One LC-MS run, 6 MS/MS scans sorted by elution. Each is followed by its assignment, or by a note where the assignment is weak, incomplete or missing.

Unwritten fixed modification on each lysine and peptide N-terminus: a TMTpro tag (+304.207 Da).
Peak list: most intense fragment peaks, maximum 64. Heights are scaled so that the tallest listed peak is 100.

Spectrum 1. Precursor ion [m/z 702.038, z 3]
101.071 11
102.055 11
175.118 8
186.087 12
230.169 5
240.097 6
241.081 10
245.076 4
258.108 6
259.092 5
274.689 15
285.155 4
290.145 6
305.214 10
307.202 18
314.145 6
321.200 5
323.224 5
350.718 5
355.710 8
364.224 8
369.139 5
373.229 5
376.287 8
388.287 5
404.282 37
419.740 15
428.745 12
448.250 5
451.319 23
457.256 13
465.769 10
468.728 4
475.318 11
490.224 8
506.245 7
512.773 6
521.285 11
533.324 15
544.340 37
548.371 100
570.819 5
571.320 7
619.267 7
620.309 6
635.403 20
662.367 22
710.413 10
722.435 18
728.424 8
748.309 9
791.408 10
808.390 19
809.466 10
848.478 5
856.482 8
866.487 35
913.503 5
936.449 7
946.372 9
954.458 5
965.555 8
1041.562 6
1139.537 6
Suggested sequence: VAS[+79.9663]PSQGQVGSSSPK - secure
Mods: phosphorylation on S3 | Explained intensity: 58% | Cleavages seen: 10 of 14 | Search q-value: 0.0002
Labelled peaks:
101.07	immonium Q
186.09	internal QG
274.69	y2^2+
285.16	internal GQV
305.21	whole tag
314.15	internal QGQ
376.29	a1
404.28	b1
451.32	y1
475.32	b2
544.34	b3-98
548.37	y2
635.40	y3
722.44	y4
728.42	b5-98
808.39	b5-18
809.47	y5
848.48	y6-18
856.48	b6-98
866.49	y6
913.50	b7-98
936.45	b6-18
954.46	b6
965.56	y7
1041.56	b8-98
1139.54	b8

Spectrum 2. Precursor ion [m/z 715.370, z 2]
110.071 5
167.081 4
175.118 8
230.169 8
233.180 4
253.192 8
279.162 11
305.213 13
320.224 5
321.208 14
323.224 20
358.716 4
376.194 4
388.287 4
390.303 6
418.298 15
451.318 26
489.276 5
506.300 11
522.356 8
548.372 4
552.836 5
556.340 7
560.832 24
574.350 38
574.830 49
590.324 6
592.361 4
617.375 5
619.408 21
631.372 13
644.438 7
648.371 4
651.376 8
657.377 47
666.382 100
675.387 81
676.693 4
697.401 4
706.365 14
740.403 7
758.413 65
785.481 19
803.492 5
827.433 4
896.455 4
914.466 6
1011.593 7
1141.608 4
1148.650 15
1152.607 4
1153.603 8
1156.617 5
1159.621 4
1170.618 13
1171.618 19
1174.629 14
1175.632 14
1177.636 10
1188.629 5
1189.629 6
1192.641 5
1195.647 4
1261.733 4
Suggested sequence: LSS[+79.9663]PATLNSR - secure
Mods: phosphorylation on S3 | Explained intensity: 33% | Cleavages seen: 6 of 9 | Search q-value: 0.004
Labelled peaks:
175.12	y1
305.21	whole tag
376.19	y3
390.30	a1
418.30	b1
489.28	y4
574.35	b3-98
590.32	y5
666.38	prec-98^2+
706.37	prec-18^2+
740.40	y7-18
758.41	y7
827.43	y8-98
914.47	y9-98

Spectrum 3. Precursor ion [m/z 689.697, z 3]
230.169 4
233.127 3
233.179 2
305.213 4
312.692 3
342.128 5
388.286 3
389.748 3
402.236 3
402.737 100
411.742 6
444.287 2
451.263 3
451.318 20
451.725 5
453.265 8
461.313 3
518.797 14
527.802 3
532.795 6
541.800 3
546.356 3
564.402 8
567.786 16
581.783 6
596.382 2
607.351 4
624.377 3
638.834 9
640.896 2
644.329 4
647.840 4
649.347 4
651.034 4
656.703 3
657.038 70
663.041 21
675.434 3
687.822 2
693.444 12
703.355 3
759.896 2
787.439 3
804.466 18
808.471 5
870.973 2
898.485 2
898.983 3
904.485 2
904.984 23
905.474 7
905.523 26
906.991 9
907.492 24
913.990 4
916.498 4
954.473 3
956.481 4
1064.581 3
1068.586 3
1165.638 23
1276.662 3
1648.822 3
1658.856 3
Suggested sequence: RYPT[+79.9663]PYPDELK - secure
Mods: phosphorylation on T4 | Explained intensity: 64% | Cleavages seen: 9 of 10 | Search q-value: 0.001
Labelled peaks:
305.21	whole tag
312.69	b2^2+
342.13	internal PDE
402.74	b4-98^2+
451.26	b5-98^2+
451.32	y1
451.73	b4^2+
453.27	y5^2+
461.31	b1
532.80	b6-98^2+
564.40	y2
581.78	b6^2+
596.38	a2
607.35	b2-17
624.38	b2
638.83	b8-98^2+
657.04	prec-98^3+
675.43	y3-18
687.82	b8^2+
693.44	y3
703.36	b9-98^2+
759.90	b10-98^2+
804.47	b4-98
808.47	y4
905.52	y5
1064.58	b6-98
1068.59	y6
1165.64	y7
1276.66	b8-98

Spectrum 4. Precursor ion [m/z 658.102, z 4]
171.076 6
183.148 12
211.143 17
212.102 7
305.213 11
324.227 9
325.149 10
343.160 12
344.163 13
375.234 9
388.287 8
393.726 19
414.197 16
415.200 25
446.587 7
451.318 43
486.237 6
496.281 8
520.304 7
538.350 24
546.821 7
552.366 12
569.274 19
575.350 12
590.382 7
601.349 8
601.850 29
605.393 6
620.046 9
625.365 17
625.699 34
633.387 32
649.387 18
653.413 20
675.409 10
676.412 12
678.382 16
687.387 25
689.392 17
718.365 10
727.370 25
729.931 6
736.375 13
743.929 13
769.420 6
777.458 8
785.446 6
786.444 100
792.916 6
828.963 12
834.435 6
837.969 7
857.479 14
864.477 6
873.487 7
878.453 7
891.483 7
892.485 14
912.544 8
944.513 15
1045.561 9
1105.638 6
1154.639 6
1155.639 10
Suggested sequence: S[+79.9663]ISLTRPGSSTLTSAPNSILSR - uncertain; else SIS[+79.9663]LTRPGSSTLTSAPNSILSR - outside chance; else SISLTRPGS[+79.9663]STLTSAPNSILSR - outside chance; else SISLTRPGSS[+79.9663]TLTSAPNSILSR - outside chance
The peaks do not settle the modification site.
Labelled peaks, assuming the first:
305.21	whole tag
375.23	y3
393.73	y7^2+
575.35	y5
687.39	b11-98^2+
689.39	y6
727.37	b11-18^2+
736.38	b11^2+
743.93	b12-98^2+
769.42	y7-17
786.44	y7
792.92	b12^2+
834.44	b13-18^2+
837.97	b14-98^2+
857.48	y8
873.49	b15-98^2+
944.51	y9
1045.56	y10

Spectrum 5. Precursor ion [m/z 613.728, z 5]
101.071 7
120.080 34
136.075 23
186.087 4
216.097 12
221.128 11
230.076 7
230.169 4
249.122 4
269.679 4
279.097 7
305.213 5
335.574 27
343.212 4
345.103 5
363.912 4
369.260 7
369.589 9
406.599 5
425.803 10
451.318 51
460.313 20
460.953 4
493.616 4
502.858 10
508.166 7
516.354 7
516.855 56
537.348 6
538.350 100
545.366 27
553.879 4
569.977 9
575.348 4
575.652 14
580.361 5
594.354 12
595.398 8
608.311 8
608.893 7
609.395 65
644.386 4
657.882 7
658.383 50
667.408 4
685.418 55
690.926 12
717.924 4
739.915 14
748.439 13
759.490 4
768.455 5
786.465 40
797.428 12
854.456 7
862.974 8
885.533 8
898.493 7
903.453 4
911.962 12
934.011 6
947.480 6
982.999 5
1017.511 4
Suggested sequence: KLS[+79.9663]IGQYDNDAASQVTFSK - secure
Mods: phosphorylation on S3 | Explained intensity: 83% | Cleavages seen: 15 of 18 | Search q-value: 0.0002
Labelled peaks:
101.07	immonium Q
120.08	immonium F
136.08	immonium Y
186.09	internal GQ
216.10	internal SQ
221.13	internal TF-28
230.08	internal DN
249.12	internal TF
269.68	y2^2+
279.10	internal YD
305.21	whole tag
343.21	y3^2+
345.10	internal DND
369.26	b1^2+
425.80	b2^2+
451.32	y1
460.31	b3-98^2+
508.17	internal YDND
516.86	b4-98^2+
538.35	y2
545.37	b5-98^2+
594.35	b5^2+
609.40	b6-98^2+
658.38	b6^2+
667.41	y3-18
685.42	y3
690.93	b7-98^2+
739.92	b7^2+
748.44	b8-98^2+
768.46	y4-18
786.47	y4
797.43	b8^2+
854.46	b9^2+
862.97	b10-98^2+
885.53	y5
898.49	b11-98^2+
903.45	b10-17^2+
911.96	b10^2+
934.01	b12-98^2+
947.48	b11^2+
983.00	b12^2+
1017.51	b13-18^2+

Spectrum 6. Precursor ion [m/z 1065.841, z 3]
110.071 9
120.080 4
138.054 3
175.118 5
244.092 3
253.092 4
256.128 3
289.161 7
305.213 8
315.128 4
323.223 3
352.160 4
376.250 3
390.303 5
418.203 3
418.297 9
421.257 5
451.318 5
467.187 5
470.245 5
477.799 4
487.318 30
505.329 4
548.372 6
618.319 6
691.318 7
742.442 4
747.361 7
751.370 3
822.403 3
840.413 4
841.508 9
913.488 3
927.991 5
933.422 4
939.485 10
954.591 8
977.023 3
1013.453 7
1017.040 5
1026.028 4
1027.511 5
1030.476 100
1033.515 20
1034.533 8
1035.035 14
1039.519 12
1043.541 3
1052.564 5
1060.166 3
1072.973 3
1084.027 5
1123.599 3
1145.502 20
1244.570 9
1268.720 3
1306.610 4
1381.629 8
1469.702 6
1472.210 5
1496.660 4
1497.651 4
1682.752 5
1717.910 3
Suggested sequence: LS[+79.9663]PSAVLAQDFSVDHVDPGEETVENR - probable; else LSPS[+79.9663]AVLAQDFSVDHVDPGEETVENR - outside chance
The peaks do not settle the modification site.
Mods: phosphorylation on S2 | Explained intensity: 75% | Cleavages seen: 17 of 25 | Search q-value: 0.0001
Labelled peaks, assuming the first:
110.07	immonium H
120.08	immonium F
175.12	y1
244.09	internal QD
253.09	internal DH
256.13	internal PSA
289.16	y2
305.21	whole tag
315.13	internal AQD
352.16	internal VDH
390.30	a1
418.20	y3
418.30	b1
467.19	internal DHVD
487.32	b2-98
618.32	y5
691.32	y12^2+
742.44	b5-98
747.36	y6
751.37	b4-18
822.40	b5-18
840.41	b5
841.51	b6-98
933.42	y8
939.49	b6
954.59	b7-98
977.02	b16-98^2+
1013.45	y9-17
1030.48	y9
1034.53	b17-98^2+
1035.04	b17-98^2+ 13C
1052.56	b7
1060.17	prec-17^3+
1123.60	b8
1145.50	y10
1244.57	y11
1268.72	b10-98
1381.63	y12
1496.66	y13
1497.65	y13 13C
1682.75	y15

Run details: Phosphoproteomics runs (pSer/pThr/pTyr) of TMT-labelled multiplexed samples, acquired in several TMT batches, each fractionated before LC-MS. The sample: fraction: 1. The proteins had been digested by trypsin. Fragmented by HCD.